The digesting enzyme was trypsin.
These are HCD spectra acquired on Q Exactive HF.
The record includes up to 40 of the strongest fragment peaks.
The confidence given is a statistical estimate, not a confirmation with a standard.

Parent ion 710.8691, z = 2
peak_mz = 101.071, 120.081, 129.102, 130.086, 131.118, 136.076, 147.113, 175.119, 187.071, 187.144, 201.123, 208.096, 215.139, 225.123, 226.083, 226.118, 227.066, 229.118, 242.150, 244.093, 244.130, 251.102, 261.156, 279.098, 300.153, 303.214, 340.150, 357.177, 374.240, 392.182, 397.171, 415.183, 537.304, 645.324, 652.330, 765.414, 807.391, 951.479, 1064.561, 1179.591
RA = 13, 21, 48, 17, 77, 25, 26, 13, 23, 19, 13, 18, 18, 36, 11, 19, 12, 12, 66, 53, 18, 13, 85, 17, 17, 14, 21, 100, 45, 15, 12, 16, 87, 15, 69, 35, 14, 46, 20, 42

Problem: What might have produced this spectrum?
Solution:
* IQDLGELN[Deamidated]YINK (secure)

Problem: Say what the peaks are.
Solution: {"immonium Q": 101.071, "y1-18": 129.102, "y1-17": 130.086, "immonium Y": 136.076, "y1": 147.113, "internal GE": 187.071, "internal DL-28": 201.123, "b2-17": 225.123, "internal DL": 229.118, "b2": 242.150, "internal QD": 244.093, "y2-17": 244.130, "internal N[Deamidated]Y-28": 251.102, "y2": 261.156, "internal N[Deamidated]Y": 279.098, "internal LGE": 300.153, "b3-17": 340.150, "b3": 357.177, "y3": 374.240, "internal LN[Deamidated]Y": 392.182, "internal DLGE": 415.183, "y4": 537.304, "y11-18(2+)": 645.324, "y5": 652.330, "y6": 765.414, "y8": 951.479, "y9": 1064.561, "y10": 1179.591}

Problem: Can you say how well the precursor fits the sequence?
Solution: The theoretical m/z is 710.8696, which gives an error of -0.6 ppm.